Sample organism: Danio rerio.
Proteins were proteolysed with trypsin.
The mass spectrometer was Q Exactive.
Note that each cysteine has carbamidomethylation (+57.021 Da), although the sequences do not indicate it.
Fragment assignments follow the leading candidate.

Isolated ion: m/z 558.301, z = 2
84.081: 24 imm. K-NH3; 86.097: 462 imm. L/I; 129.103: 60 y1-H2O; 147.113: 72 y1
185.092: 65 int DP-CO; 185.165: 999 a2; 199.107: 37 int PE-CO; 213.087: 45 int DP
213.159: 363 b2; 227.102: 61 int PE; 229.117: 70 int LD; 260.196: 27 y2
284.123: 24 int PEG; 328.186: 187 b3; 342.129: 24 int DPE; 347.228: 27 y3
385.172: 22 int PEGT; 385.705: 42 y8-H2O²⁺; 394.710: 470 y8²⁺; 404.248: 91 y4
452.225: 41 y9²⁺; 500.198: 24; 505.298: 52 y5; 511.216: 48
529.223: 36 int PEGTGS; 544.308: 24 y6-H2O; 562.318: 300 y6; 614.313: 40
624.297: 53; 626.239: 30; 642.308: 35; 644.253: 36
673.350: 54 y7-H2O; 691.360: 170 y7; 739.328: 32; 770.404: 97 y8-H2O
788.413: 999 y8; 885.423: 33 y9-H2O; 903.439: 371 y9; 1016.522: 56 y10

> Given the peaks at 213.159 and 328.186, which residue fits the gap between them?
With a residue mass of 115.027, aspartate (D) matches the gap of 115.027.

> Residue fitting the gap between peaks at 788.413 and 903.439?
The residue matching the gap of 115.026 is aspartate (D), residue mass 115.027.

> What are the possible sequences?
VLDPEGTGSIK (prob. 0.99)